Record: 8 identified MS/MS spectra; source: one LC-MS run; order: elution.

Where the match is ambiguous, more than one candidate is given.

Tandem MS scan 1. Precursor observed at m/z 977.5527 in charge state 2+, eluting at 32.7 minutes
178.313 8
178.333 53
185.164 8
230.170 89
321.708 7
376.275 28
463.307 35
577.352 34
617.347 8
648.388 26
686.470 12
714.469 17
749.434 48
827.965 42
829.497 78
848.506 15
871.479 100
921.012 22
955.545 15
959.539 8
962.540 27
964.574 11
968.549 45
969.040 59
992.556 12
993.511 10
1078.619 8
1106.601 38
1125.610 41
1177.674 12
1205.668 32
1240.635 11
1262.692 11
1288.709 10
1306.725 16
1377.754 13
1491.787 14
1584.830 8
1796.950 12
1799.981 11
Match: IVSGK[TMT6plex]DYNVTANSK[TMT6plex] - 99%
Modifications: a TMT 6/10/11-plex tag on K5 and a TMT 6/10/11-plex tag on K14
Precursor error: -1.5 ppm
Peak labels:
185.16  a2
230.17  tag ion
376.28  y1
463.31  y2
577.35  y3
617.35  internal-SGK[TMT6plex]D
648.39  y4
686.47  a5
714.47  b5
749.43  y5
827.97  y11++
829.50  b6
848.51  y6
871.48  y12++
921.01  y13++
962.54  y7
968.55  prec-H2O++
969.04  prec-NH3++
992.56  b7
1106.60  b8
1125.61  y8
1177.67  a9
1205.67  b9
1240.64  y9
1288.71  b10-H2O
1306.73  b10
1377.75  b11
1491.79  b12

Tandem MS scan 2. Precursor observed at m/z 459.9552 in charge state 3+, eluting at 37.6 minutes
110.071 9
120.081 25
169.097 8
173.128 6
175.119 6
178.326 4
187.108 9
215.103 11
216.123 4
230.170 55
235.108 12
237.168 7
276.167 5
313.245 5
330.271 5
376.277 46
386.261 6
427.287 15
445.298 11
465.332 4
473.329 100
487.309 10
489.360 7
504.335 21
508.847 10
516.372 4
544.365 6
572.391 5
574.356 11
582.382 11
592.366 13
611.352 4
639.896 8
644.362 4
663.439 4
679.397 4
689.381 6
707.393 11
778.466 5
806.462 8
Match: VDFSK[TMT6plex]VPK[TMT6plex] - 99%
Modifications: a TMT 6/10/11-plex tag on K5 and a TMT 6/10/11-plex tag on K8
Precursor error: +0.3 ppm
Peak labels:
120.08  immonium F
187.11  a2
215.10  b2
230.17  tag ion
235.11  internal-FS
237.17  y2++
376.28  y1
427.29  internal-SK[TMT6plex]-H2O
445.30  internal-SK[TMT6plex]
465.33  y4++
473.33  y2
508.85  y5++
544.37  internal-SK[TMT6plex]V
574.36  internal-FSK[TMT6plex]-H2O
582.38  y6++
592.37  internal-FSK[TMT6plex]
639.90  y7++
707.39  internal-DFSK[TMT6plex]
778.47  a5
806.46  b5

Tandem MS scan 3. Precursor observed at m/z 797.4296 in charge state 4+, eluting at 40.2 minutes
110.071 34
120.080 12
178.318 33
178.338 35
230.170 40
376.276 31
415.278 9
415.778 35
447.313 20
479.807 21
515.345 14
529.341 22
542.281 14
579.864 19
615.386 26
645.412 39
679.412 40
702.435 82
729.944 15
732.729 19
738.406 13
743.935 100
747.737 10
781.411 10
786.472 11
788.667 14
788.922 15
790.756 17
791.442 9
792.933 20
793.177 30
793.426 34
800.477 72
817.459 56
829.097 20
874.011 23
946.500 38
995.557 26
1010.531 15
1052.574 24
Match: [TMT6plex]-KK[TMT6plex]DQVTAQEIFQDNHEDGPTAK[TMT6plex] - 90%; or K[TMT6plex]K[TMT6plex]DQVTAQEIFQDNHEDGPTAK[TMT6plex] - 5%
Modifications: a TMT 6/10/11-plex tag on the N-terminus, a TMT 6/10/11-plex tag on K2 and a TMT 6/10/11-plex tag on K22
Precursor error: -1.0 ppm
Peak labels (first sequence):
110.07  immonium H
120.08  immonium F
230.17  tag ion
376.28  y1
415.78  b3++
447.31  y2
479.81  b4++
529.34  b5++
542.28  y8++
579.86  b6++
615.39  b7++
645.41  y4
679.41  b8++
702.44  y5
743.94  b9++
747.74  b15+++
790.76  b16+++
792.93  prec-H2O++++
793.18  prec-NH3++++
793.43  prec-NH3++++ isotope
800.48  b10++
817.46  y6
829.10  b17+++
874.01  b11++
946.50  y7
995.56  b13++
1052.57  b14++

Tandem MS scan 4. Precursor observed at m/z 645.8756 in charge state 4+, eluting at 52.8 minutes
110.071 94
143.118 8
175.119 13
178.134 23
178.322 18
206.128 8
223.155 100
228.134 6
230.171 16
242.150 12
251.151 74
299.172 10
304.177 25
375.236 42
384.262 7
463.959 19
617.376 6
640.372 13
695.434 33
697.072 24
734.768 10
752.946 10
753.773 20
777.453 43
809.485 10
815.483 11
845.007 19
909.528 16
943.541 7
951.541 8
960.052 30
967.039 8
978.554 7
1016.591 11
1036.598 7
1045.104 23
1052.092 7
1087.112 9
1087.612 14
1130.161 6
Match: HLAGLGLTEAIDK[TMT6plex]NK[TMT6plex]ADLSR - 99%
Modifications: a TMT 6/10/11-plex tag on K13 and a TMT 6/10/11-plex tag on K15
Precursor error: -2.6 ppm
Peak labels:
110.07  immonium H
175.12  y1
223.16  a2
228.13  internal-GLG
230.17  tag ion
242.15  internal-LAG
251.15  b2
299.17  internal-AGLG
304.18  b3-H2O
375.24  y3
463.96  y8+++
640.37  y13+++
695.43  y8++
697.07  y15+++
734.77  y16+++
752.95  y9++
753.77  y17+++
777.45  y18+++
809.49  y10++
845.01  y11++
909.53  y12++
951.54  y13-NH3++
960.05  y13++
1016.59  y14++
1036.60  y15-NH3++
1045.10  y15++
1130.16  y17++

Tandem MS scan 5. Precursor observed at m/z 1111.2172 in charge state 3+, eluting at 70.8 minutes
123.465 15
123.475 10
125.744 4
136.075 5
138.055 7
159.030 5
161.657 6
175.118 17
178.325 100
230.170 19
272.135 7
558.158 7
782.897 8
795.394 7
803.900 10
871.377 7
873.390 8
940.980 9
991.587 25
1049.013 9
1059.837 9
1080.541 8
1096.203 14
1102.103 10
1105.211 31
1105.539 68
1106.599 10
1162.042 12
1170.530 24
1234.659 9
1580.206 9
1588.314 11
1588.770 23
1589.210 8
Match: [TMT6plex]-C[Carbamidomethyl]C[Carbamidomethyl]TK[TMT6plex]PESERMPC[Carbamidomethyl]TEDYLSLILNR at M+1 - 90%
Modifications: a TMT 6/10/11-plex tag on the N-terminus, carbamidomethylation on C1, carbamidomethylation on C2, a TMT 6/10/11-plex tag on K4 and carbamidomethylation on C12
Peak labels:
136.08  immonium Y
175.12  y1
230.17  tag ion
272.14  y2-NH3
795.39  b9-NH3++
803.90  b9++
940.98  y15++
991.59  y8
1049.01  y17++
1105.21  prec-NH3+++
1105.54  prec-NH3+++ isotope
1106.60  y9
1162.04  y19++
1170.53  b15++
1588.77  b9-H2O

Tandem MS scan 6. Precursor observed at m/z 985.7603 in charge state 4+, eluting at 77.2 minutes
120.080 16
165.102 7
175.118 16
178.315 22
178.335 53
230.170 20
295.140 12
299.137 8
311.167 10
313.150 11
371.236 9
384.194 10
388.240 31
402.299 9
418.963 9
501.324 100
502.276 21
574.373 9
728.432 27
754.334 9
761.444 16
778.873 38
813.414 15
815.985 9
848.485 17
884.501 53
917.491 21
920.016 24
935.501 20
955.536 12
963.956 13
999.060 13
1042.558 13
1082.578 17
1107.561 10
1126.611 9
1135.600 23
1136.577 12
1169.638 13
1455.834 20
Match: [TMT6plex]-SALPYSSFSSDQGLGESSAAPSQPITAVK[TMT6plex]DMPVR at M+1 - 90%
Modifications: a TMT 6/10/11-plex tag on the N-terminus and a TMT 6/10/11-plex tag on K29
Peak labels:
120.08  immonium F
175.12  y1
230.17  tag ion
295.14  internal-PSQ-H2O
313.15  internal-PSQ
371.24  y3
388.24  b2
501.32  b3
502.28  y4
728.43  y11++
761.44  b5
848.49  b6
884.50  y14++
917.49  b7-H2O
920.02  y15++
935.50  b7
955.54  y16++
999.06  y17++
1042.56  y18++
1082.58  b8
1126.61  y20-H2O++
1135.60  y20++
1455.83  y11

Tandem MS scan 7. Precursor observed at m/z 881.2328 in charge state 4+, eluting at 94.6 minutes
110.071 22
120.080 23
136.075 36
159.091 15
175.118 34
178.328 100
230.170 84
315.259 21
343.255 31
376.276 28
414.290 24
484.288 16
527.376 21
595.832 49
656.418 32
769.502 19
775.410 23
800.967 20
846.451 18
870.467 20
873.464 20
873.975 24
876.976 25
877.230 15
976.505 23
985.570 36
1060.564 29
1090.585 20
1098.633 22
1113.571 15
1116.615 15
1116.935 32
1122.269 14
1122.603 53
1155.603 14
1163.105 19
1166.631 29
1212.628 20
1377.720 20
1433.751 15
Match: [TMT6plex]-IALELSELVVYC[Carbamidomethyl]RPVPFDEEK[TMT6plex]IGTER at M+1 - 90%
Modifications: a TMT 6/10/11-plex tag on the N-terminus, carbamidomethylation on C12 and a TMT 6/10/11-plex tag on K21
Peak labels:
120.08  immonium F
136.08  immonium Y
175.12  y1
230.17  tag ion
315.26  a1
343.26  b1
414.29  b2
527.38  b3
595.83  y8++
656.42  b4
769.50  b5
775.41  y11++
873.46  y13++
985.57  b7

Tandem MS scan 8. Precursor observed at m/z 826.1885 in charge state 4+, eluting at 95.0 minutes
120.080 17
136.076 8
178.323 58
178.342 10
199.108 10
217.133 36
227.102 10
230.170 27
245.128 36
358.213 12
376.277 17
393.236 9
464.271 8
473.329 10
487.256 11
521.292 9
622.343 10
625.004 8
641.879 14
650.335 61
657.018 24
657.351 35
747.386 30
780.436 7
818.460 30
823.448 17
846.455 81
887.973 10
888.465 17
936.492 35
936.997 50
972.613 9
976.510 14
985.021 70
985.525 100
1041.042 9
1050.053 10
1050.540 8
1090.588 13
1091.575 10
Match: [TMT6plex]-YAGEPVPFIEPPESFEFYAQQLRK[TMT6plex] at M+1 - 99%
Modifications: a TMT 6/10/11-plex tag on the N-terminus and a TMT 6/10/11-plex tag on K24
Peak labels:
120.08  immonium F
136.08  immonium Y
199.11  internal-EP-CO
217.13  internal-PF-CO
227.10  internal-EP
230.17  tag ion
245.13  internal-PF
358.21  internal-PFI
376.28  y1
393.24  b1
464.27  b2
487.26  internal-PFIE
521.29  b3
622.34  a4
641.88  y8++
650.34  b4
657.02  y14+++
657.35  y14+++ isotope
747.39  b5
818.46  a6
823.45  y11++
846.46  b6
887.97  y12++
936.49  y13++
937.00  y13++ isotope
972.61  y6
976.51  y14-NH3++
985.02  y14++
985.53  y14++ isotope
1041.04  y15-NH3++
1090.59  b8

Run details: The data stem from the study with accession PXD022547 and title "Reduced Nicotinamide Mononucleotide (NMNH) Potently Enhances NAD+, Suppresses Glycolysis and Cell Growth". The sample was sourced from Homo sapiens. The sample: material: cultured cells. Proteolysis was carried out with trypsin. Mass spectrometer Orbitrap Fusion Lumos, fragmentation HCD.